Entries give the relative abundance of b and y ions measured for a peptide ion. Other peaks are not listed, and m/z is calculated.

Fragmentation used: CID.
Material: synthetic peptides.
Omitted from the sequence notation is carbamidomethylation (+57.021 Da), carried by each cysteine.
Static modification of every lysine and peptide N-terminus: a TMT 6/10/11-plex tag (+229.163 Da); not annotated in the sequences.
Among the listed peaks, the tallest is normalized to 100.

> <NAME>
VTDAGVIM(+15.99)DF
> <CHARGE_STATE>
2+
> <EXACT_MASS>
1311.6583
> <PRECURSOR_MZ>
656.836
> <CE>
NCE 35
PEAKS
* 281.113, 12 y2
* 329.239, 9 b1
* 428.149, 48 y3
* 430.286, 4 b2
* 541.233, 50 y4
* 545.313, 8 b3
* 616.350, 15 b4
* 640.301, 6 y5
* 673.372, 6 b5
* 697.323, 7 y6
* 768.360, 6 y7
* 772.440, 100 b6
* 883.387, 3 y8
* 885.524, 95 b7
* 984.434, 3 y9
* 1032.560, 27 b8
* 1147.587, 4 b9

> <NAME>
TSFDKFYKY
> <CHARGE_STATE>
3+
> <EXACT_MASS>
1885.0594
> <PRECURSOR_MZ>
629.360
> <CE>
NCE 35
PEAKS
* 331.218, 4 b1
* 418.250, 3 b2
* 519.305, 10 b5^2
* 539.339, 13 y2
* 565.318, 3 b3
* 592.839, 11 b6^2
* 603.868, 100 y5^2
* 661.381, 5 y6^2
* 674.371, 9 b7^2
* 680.345, 59 b4
* 702.402, 8 y3
* 734.916, 7 y7^2
* 778.432, 23 y8^2
* 849.471, 9 y4

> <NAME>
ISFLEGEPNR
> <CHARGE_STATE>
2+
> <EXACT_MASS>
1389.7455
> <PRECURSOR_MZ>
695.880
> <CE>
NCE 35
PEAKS
* 343.254, 18 b1
* 351.164, 1 y6^2
* 386.215, 59 y3
* 430.286, 10 b2
* 515.257, 2 y4
* 572.279, 65 y5
* 577.355, 22 b3
* 690.439, 5 b4
* 701.321, 3 y6
* 814.405, 12 y7
* 819.481, 62 b5
* 876.503, 10 b6
* 961.474, 11 y8
* 1005.545, 100 b7
* 1048.506, 52 y9
* 1216.641, 9 b9

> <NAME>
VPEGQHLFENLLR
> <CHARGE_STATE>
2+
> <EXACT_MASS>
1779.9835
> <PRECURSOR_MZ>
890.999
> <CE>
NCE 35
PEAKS
* 329.239, 33 b1
* 426.291, 1 b2
* 439.240, 2 b6^2
* 495.782, 1 b7^2
* 515.330, 15 y4
* 555.334, 12 b3
* 569.316, 1 b8^2
* 612.355, 3 b4
* 613.836, 3 y10^2
* 633.838, 1 b9^2
* 644.373, 4 y5
* 690.859, 6 b10^2
* 726.883, 61 y12^2
* 740.414, 6 b5
* 747.401, 13 b11^2
* 791.441, 11 y6
* 803.943, 2 b12^2
* 877.473, 6 b6
* 904.525, 6 y7
* 990.557, 6 b7
* 1041.584, 8 y8
* 1137.625, 5 b8
* 1169.643, 1 y9
* 1226.664, 17 y10
* 1266.668, 8 b9
* 1380.711, 1 b10
* 1452.759, 100 y12
* 1493.795, 4 b11
* 1606.879, 10 b12

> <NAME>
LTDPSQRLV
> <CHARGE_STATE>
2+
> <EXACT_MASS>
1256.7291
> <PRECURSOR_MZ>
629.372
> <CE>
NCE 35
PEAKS
* 343.254, 2 b1
* 444.302, 1 b2
* 514.290, 4 b7^2
* 515.330, 2 y4
* 559.329, 95 b3
* 570.832, 2 b8^2
* 699.415, 100 y6
* 743.414, 1 b5
* 871.472, 1 b6
* 915.489, 2 y8

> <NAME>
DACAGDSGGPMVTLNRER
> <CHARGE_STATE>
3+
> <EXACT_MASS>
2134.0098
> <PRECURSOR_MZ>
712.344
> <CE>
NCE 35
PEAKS
* 230.635, 3 y3^2
* 345.197, 5 b1
* 416.234, 2 b2
* 444.257, 1 y7^2
* 558.303, 4 y9^2
* 574.306, 2 y4
* 576.265, 6 b3
* 586.814, 3 y10^2
* 615.325, 5 y11^2
* 647.302, 6 b4
* 658.841, 100 y12^2
* 687.390, 3 y5
* 704.323, 5 b5
* 744.865, 2 y14^2
* 780.383, 3 y15^2
* 788.437, 4 y6
* 819.350, 40 b6
* 860.399, 4 y16^2
* 887.506, 2 y7
* 895.917, 9 y17^2
* 906.382, 3 b7
* 916.435, 2 b16^2
* 963.404, 2 b8
* 980.956, 19 b17^2
* 1020.425, 8 b9
* 1248.519, 1 b11

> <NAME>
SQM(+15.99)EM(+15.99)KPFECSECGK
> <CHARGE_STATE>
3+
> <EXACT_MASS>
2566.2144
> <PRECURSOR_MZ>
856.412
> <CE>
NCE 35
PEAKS
* 593.328, 100 y3
* 799.902, 100 b9^2
* 923.949, 100 y11^2
* 969.433, 100 y6
* 1342.597, 100 y9

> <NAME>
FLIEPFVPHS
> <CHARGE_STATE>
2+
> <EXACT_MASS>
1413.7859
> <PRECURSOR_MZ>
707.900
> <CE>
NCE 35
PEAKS
* 243.109, 3 y2
* 340.162, 29 y3
* 342.179, 1 y6^2
* 377.239, 2 b1
* 439.230, 3 y4
* 463.243, 1 y8^2
* 490.323, 6 b2
* 519.785, 1 y9^2
* 586.298, 3 y5
* 603.407, 14 b3
* 655.379, 44 b9^2
* 683.351, 14 y6
* 732.449, 17 b4
* 812.394, 1 y7
* 829.502, 2 b5
* 925.478, 2 y8
* 976.570, 10 b6
* 1075.639, 100 b7
* 1172.692, 3 b8

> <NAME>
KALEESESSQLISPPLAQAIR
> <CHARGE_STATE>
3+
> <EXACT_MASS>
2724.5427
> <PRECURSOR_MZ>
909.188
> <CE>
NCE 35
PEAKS
* 359.240, 1 y3
* 433.266, 11 y8^2
* 450.800, 3 b4^2
* 487.299, 2 y4
* 515.321, 4 b5^2
* 558.336, 5 y5
* 587.428, 2 b1
* 623.358, 9 b7^2
* 658.465, 3 b2
* 666.874, 13 b8^2
* 671.420, 2 y6
* 710.390, 9 b9^2
* 768.473, 10 y7
* 771.549, 1 b3
* 774.419, 67 b10^2
* 830.962, 100 b11^2
* 848.965, 1 y16^2
* 865.525, 97 y8
* 887.504, 59 b12^2
* 900.592, 1 b4
* 913.486, 1 y17^2
* 931.020, 84 b13^2
* 952.557, 96 y9
* 979.546, 1 b14^2
* 1029.635, 4 b5
* 1065.641, 50 y10
* 1084.614, 4 b16^2
* 1116.667, 1 b6
* 1120.133, 4 b17^2
* 1178.726, 15 y11
* 1184.162, 3 b18^2
* 1219.681, 2 b19^2
* 1245.709, 4 b7
* 1276.223, 6 b20^2
* 1306.784, 2 y12
* 1332.741, 2 b8
* 1393.816, 2 y13
* 1419.773, 2 b9
* 1480.848, 1 y14
* 1547.832, 2 b10
* 1660.916, 2 b11
* 1774.000, 1 b12
* 1861.032, 3 b13

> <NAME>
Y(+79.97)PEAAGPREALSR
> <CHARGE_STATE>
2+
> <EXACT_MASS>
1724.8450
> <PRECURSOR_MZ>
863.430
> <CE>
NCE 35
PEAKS
* 262.151, 3 y2
* 366.212, 3 y6^2
* 375.235, 4 y3
* 443.249, 1 y8^2
* 446.272, 27 y4
* 473.200, 95 b1
* 514.286, 10 y10^2
* 570.253, 7 b2
* 575.315, 15 y5
* 576.276, 6 b8^2
* 578.807, 3 y11^2
* 627.333, 94 y12^2
* 640.797, 4 b9^2
* 676.316, 8 b10^2
* 699.295, 77 b3
* 731.416, 2 y6
* 732.858, 24 b11^2
* 770.332, 28 b4
* 776.374, 22 b12^2
* 828.469, 21 y7
* 841.369, 49 b5
* 885.490, 29 y8
* 898.391, 19 b6
* 956.527, 16 y9
* 995.444, 2 b7
* 1027.564, 65 y10
* 1151.545, 11 b8
* 1156.607, 2 y11
* 1253.660, 100 y12
* 1280.587, 19 b9
* 1351.625, 7 b10
* 1464.709, 9 b11
* 1551.741, 4 b12

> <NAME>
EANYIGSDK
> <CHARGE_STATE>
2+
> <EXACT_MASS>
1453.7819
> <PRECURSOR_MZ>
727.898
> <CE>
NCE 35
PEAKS
* 359.213, 28 b1
* 376.276, 100 y1
* 430.250, 15 b2
* 491.303, 8 y2
* 544.293, 34 b3
* 578.335, 11 y3
* 635.356, 74 y4
* 707.356, 60 b4
* 748.440, 37 y5
* 820.440, 49 b5
* 877.462, 13 b6
* 911.504, 22 y6
* 964.494, 7 b7
* 1025.547, 21 y7
* 1079.521, 89 b8
* 1096.584, 29 y8